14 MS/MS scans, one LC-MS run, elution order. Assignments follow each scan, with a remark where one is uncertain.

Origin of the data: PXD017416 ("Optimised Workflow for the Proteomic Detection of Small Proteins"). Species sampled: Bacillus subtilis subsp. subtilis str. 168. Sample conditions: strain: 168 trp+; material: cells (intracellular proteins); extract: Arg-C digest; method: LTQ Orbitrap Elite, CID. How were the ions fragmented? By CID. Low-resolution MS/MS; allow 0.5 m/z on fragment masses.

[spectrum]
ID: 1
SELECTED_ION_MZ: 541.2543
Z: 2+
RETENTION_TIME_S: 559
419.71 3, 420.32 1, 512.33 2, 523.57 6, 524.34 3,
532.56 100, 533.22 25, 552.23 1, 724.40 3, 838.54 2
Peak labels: y(4) = 512.33; y(6) +PD = 724.40; y(7)^2 +N = 419.71; b(5)-H2O = 552.23; parent-H2O^2 = 532.56; parent-NH3^2 = 533.22
Potential peptides:
1. QDNPDHSIR (highly likely)
Backbone bonds with an ion: 3 of 8; Protein: Uncharacterized sugar epimerase YhfK (yhfK, O07609)

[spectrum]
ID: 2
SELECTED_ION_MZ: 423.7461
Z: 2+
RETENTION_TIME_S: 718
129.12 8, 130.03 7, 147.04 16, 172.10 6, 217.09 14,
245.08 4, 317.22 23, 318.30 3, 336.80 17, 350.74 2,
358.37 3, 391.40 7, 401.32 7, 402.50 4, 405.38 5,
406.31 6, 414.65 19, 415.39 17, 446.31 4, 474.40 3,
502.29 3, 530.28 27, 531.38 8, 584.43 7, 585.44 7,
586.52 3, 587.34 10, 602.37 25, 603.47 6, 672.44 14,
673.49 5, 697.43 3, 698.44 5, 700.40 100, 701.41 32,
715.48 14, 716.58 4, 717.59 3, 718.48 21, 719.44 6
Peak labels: y(1) +K = 147.04; y(3) +GL = 317.22; y(4) +E = 446.31; y(5) +R = 602.37; y(6) +I = 715.48; y(6)^2 = 358.37; b(2) +MI = 245.08; b(3) +R = 401.32; b(4) +E = 530.28; b(5) +G = 587.34; b(6) +L = 700.40; y(1)-H2O = 129.12; y(5)-H2O = 584.43; y(5)-NH3 = 585.44; y(6)-H2O = 697.43; y(6)-NH3 = 698.44; a(2) = 217.09; a(4) = 502.29; a(6) = 672.44; parent-H2O^2 = 414.65; b(4) M+1 = 531.38; y(5)-NH3 M+1 = 586.52; y(5) M+1 = 603.47; b(6) M+1 = 701.41; y(6) M+1 = 716.58
Potential peptides:
1. MIREGLK (almost certain)
Backbone bonds with an ion: 6 of 6

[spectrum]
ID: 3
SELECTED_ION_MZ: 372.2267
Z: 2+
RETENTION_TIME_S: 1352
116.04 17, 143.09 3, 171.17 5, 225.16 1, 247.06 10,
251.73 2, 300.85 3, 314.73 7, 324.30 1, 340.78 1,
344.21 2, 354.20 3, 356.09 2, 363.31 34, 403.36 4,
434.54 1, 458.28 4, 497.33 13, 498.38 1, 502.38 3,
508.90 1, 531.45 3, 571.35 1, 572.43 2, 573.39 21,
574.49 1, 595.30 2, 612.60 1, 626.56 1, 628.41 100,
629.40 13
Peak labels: y(1) +P = 116.04; y(2) +M = 247.06; y(5) +KVV = 573.39; b(2) +AV = 171.17; b(5) +KVV = 497.33; b(6) +M = 628.41; b(6)^2 = 314.73; a(2) = 143.09; parent-H2O^2 = 363.31; b(5) M+1 = 498.38; y(5) M+1 = 574.49; b(6) M+1 = 629.40
Potential peptides:
1. AVKVVMP (highly likely)
Backbone bonds with an ion: 3 of 6; Protein: Dihydrolipoyllysine-residue acetyltransferase component of acetoin cleaving system (acoC, O31550)

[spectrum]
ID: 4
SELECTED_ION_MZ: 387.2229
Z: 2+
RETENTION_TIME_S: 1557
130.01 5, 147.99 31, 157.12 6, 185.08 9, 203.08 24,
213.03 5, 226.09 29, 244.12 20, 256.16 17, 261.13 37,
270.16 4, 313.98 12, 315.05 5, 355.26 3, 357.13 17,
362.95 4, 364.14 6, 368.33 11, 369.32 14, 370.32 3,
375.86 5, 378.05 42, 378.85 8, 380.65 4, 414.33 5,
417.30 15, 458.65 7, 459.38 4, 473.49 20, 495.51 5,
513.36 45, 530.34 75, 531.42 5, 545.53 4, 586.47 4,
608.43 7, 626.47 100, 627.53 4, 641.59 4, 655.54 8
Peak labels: y(1) +E = 147.99; y(2) +I = 261.13; y(4) +GV = 417.30; y(5) +I = 530.34; b(2) +DK = 244.12; b(3) +I = 357.13; b(4) +G = 414.33; b(5) +V = 513.36; b(6) +I = 626.47; b(6)^2 = 313.98; y(1)-H2O = 130.01; b(2)-H2O = 226.09; b(6)-H2O = 608.43; parent-H2O^2 = 378.05; y(5) M+1 = 531.42; b(6) M+1 = 627.53
Potential peptides:
1. DKIGVIE (almost certain)
Backbone bonds with an ion: 5 of 6; Protein: Phosphoglycerate kinase (pgk, P40924)

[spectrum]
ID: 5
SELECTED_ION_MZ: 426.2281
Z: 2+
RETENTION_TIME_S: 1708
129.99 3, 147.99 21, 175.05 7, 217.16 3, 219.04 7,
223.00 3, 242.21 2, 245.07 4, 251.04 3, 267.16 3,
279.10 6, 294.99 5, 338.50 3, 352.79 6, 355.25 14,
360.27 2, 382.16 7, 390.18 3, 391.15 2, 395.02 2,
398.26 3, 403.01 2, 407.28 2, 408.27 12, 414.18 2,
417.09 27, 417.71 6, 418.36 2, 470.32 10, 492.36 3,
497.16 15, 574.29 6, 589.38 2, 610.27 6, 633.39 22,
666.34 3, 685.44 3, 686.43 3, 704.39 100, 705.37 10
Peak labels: y(1) +E = 147.99; y(2) +A = 219.04; y(3) +Y = 382.16; y(4) +D = 497.16; y(5) +L = 610.27; b(2) +KL = 242.21; b(3) +L = 355.25; b(4) +D = 470.32; b(5) +Y = 633.39; b(6) +A = 704.39; y(1)-H2O = 129.99; b(6)-H2O = 686.43; parent-H2O^2 = 417.09
Potential peptides:
1. KLLDYAE (almost certain)
Backbone bonds with an ion: 5 of 6; Protein: Elongation factor Tu (tuf, P33166)

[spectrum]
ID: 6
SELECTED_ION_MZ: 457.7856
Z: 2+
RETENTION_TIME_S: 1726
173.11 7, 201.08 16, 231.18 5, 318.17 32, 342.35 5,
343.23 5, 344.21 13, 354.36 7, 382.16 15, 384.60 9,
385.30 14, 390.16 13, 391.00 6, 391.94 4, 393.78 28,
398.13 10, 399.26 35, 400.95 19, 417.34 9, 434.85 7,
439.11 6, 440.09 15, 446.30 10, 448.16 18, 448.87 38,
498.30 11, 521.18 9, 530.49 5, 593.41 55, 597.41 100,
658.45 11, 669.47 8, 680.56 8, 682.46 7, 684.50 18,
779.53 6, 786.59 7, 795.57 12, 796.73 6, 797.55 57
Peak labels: y(2) +LV = 231.18; y(3) +S = 318.17; y(4) +V = 417.34; y(5) +I = 530.49; y(6) +K = 658.45; y(7) +Q = 786.59; y(7)^2 = 393.78; b(4) = 385.30; b(5) +I = 498.30; b(6) +V = 597.41; b(7) +S = 684.50; b(8) +L = 797.55; b(8)^2 = 399.26; b(8)-H2O = 779.53; parent-H2O^2 = 448.87
Potential peptides:
1. GAQKIVSLV (almost certain)
Backbone bonds with an ion: 7 of 8; Protein: Succinate--CoA ligase [ADP-forming] subunit beta (sucC, P80886)

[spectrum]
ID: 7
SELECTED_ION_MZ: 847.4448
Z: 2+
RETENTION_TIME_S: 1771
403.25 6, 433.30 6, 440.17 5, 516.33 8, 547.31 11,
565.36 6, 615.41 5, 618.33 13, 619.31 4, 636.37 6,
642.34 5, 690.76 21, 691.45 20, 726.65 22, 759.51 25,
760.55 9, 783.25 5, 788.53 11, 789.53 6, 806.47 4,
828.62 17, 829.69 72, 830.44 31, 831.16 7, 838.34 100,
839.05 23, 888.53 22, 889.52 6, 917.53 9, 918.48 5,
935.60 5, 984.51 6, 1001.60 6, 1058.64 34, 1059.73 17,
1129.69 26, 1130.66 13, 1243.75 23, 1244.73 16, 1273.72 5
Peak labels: y(3) +VER = 403.25; y(4) +I = 516.33; y(5) +V = 615.41; y(7) +GS = 759.51; y(8) +E = 888.53; y(9) +L = 1001.60; y(10) +G = 1058.64; y(11) +A = 1129.69; y(12) +N[Deamidated] = 1244.73; y(13)^2 +H = 691.45; b(5) = 565.36; b(6) +A = 636.37; b(8) +GL = 806.47; b(9) +E = 935.60; y(9)-NH3 = 984.51; b(4)-NH3 = 433.30; b(5)-H2O = 547.31; b(6)-H2O = 618.33; b(8)-H2O = 788.53; b(9)-H2O = 917.53; b(13)-H2O = 1273.72; parent-H2O^2 = 838.34; y(7) M+1 = 760.55; y(8) M+1 = 889.52; y(10) M+1 = 1059.73; y(11) M+1 = 1130.66
Potential peptides:
1. QIAHN[Deamidated]AGLEGSVIVER (about even)
2. Q[Deamidated]IAHNAGLEGSVIVER (less likely)
The fragments leave the site open.
Protein: Chaperonin GroEL (groEL, P28598)

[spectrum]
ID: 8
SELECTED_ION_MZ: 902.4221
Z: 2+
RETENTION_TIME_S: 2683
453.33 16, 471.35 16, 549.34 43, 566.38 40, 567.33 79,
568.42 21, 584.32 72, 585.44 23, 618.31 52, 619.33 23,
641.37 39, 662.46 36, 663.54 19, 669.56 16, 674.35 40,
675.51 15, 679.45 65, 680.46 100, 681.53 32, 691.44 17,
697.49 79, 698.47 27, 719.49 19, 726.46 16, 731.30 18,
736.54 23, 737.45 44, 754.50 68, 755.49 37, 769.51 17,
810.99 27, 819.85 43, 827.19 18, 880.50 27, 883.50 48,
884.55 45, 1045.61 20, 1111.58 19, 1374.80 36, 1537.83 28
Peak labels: y(8) = 1045.61; y(11) +TDI = 1374.80; b(14) = 1537.83; b(14)^2 = 769.51
Potential peptides:
1. GVGESTDIVQKEMYTF (less likely)

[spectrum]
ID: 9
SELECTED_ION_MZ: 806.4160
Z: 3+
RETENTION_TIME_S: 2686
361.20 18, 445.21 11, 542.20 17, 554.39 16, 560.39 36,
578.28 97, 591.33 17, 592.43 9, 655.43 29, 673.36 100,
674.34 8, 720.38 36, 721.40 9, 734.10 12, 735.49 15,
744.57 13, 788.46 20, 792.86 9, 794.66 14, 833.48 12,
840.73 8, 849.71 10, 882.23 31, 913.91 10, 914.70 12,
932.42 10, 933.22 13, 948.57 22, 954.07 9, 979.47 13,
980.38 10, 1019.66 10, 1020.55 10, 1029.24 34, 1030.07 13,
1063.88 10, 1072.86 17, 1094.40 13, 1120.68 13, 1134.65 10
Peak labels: y(3) +SVR = 361.20; y(5) +MV = 591.33; y(6) +E = 720.38; y(7) +I = 833.48; y(8) +D = 948.57; y(9) +A = 1019.66; y(10) +D = 1134.65; y(16)^2 = 882.23; y(17)^2 +T = 932.42; b(5) = 554.39; b(6) +T = 655.43; b(11) = 1120.68; b(15)^2 = 792.86; b(16)^2 +I = 849.71; b(17)^2 +E = 913.91; b(18)^2 +M = 979.47; b(19)^2 +V = 1029.24; b(20)^2 +S = 1072.86; b(14)^2 or b(7)-NH3 = 735.49; y(6) M+1 = 721.40
Potential peptides:
1. KVNIVTPDGPVYDADIEMVSVR (almost certain)
Backbone bonds with an ion: 12 of 21; Protein: ATP synthase epsilon chain (atpC, P37812)

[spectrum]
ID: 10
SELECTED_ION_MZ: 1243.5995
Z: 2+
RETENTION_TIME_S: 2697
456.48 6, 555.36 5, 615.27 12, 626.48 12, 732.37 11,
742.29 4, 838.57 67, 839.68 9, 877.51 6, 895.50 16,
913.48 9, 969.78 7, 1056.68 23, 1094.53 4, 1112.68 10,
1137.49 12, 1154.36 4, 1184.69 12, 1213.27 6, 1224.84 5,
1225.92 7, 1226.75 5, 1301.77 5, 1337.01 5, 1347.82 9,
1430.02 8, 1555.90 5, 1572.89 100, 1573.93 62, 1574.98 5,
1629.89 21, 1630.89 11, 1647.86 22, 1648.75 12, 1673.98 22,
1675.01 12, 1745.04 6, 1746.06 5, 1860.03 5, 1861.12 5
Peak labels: y(4) = 456.48; y(5) +V = 555.36; y(8) +PDA = 838.57; y(9) +M = 969.78; y(10) +S = 1056.68; y(11) +Q = 1184.69; y(12) +Y = 1347.82; y(14) +PQ = 1572.89; y(15) +T = 1673.98; y(20)^2 = 1137.49; b(8) = 913.48; b(11) +PQY = 1301.77; b(14) +QSM = 1647.86; y(14)-NH3 = 1555.90; b(8)-H2O = 895.50; b(14)-H2O = 1629.89; b(5) or y(6) = 626.48; y(8) M+1 = 839.68; y(14) M+1 = 1573.93; b(14)-H2O M+1 = 1630.89; b(14) M+1 = 1648.75; y(15) M+1 = 1675.01
Potential peptides:
1. LVYSYDATPQYQSMPDAVIAPR via the M+1 peak (highly likely)
Backbone bonds with an ion: 10 of 21; Protein: Glycolate oxidase subunit GlcD (glcD, P94535)

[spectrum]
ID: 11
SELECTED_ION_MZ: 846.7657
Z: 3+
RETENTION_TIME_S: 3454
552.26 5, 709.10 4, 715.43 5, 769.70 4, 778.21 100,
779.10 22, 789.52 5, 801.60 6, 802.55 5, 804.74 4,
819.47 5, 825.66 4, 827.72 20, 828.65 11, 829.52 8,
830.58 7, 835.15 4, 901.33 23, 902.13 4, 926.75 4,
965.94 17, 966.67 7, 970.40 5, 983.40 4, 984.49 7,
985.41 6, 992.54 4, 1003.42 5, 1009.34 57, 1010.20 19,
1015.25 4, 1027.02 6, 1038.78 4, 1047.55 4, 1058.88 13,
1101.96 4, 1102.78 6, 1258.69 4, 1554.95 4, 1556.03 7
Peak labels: y(6) = 819.47; y(8) +LA = 1003.42; y(13) = 1554.95; y(13)^2 = 778.21; y(14)^2 +V = 827.72; y(15)^2 +F = 901.33; y(16)^2 +E = 965.94; y(17)^2 +S = 1009.34; y(18)^2 +V = 1058.88; y(19)^2 +S = 1101.96; b(9) = 984.49
Potential peptides:
1. YN[Deamidated]GSVSEFVPPEVELALQQKFR (about even)

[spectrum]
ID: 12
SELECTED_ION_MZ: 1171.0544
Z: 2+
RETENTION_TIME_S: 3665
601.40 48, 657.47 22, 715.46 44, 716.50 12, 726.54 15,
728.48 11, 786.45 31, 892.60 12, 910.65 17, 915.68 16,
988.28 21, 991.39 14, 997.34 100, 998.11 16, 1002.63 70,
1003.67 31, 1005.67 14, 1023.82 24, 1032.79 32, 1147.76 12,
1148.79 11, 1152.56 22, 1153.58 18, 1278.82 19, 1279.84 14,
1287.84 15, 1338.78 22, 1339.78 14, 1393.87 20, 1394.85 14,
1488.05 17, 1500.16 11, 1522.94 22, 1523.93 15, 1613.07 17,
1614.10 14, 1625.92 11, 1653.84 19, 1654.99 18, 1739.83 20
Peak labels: y(5) = 601.40; y(6) +N = 715.46; y(7) +A = 786.45; y(8) +E = 915.68; y(9) +S = 1002.63; y(11) +LY = 1278.82; y(12) +D = 1393.87; y(13) +E = 1522.94; y(14) +M = 1653.84; y(17)^2 +PEL = 997.34; y(18)^2 +A = 1032.79; b(11) = 1338.78; b(14) +SEA = 1625.92; b(15) +N = 1739.83; y(17)-H2O^2 = 988.28; y(18)-H2O^2 = 1023.82; y(10)-H2O or a(10) = 1147.76; y(6) M+1 = 716.50; y(9) M+1 = 1003.67; y(11) M+1 = 1279.84; b(11) M+1 = 1339.78; y(12) M+1 = 1394.85; y(13) M+1 = 1523.93; y(14) M+1 = 1654.99
Potential peptides:
1. IYAPELMEDLYSEANPLTDR via the M+1 peak (highly likely)
Backbone bonds with an ion: 11 of 19; Protein: Transcriptional regulatory protein DesR (desR, O34723)

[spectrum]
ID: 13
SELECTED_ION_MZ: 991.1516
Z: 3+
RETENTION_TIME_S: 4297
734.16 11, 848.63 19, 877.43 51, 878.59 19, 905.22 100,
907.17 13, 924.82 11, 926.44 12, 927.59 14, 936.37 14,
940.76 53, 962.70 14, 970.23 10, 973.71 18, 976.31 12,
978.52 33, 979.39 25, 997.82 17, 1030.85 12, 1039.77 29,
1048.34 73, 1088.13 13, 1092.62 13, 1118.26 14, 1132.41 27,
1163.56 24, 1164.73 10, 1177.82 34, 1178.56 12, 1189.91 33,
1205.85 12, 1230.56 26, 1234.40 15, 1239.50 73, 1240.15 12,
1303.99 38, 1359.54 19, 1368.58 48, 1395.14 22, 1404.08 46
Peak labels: y(8) = 877.43; y(9) +T = 978.52; y(10) +N = 1092.62; y(11) +A = 1163.56; b(16)^2 = 905.22; b(17)^2 +A = 940.76; b(18)^2 +N = 997.82; b(19)^2 +T = 1048.34; b(21)^2 +PA = 1132.41; b(22)^2 +D = 1189.91; b(23)^2 +V = 1239.50; b(24)^2 +E = 1303.99; b(25)^2 +E = 1368.58; b(26)^2 +A = 1404.08; b(26)^3 = 936.37; y(8) M+1 = 878.59; y(9) M+1 = 979.39; y(11) M+1 = 1164.73
Potential peptides:
1. NEGFKELLNTLADHLLANTPADVEEAM[Oxidation] (highly likely)
Backbone bonds with an ion: 10 of 26; Protein: Elongation factor Ts (tsf, P80700)

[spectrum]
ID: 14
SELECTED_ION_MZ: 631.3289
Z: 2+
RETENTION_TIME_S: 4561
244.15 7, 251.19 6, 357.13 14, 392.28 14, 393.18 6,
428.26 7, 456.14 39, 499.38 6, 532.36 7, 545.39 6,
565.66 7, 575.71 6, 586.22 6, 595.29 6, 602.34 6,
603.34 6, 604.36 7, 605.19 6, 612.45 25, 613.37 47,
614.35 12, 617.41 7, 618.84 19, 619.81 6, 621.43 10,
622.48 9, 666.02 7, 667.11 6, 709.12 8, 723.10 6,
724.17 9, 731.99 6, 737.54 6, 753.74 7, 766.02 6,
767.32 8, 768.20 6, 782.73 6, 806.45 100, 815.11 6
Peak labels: y(7) = 806.45; b(2) +DQ = 244.15; b(3) +L = 357.13; b(4) +V = 456.14; a(4) = 428.26
Potential peptides:
1. DQLVPFMEGLL (less likely)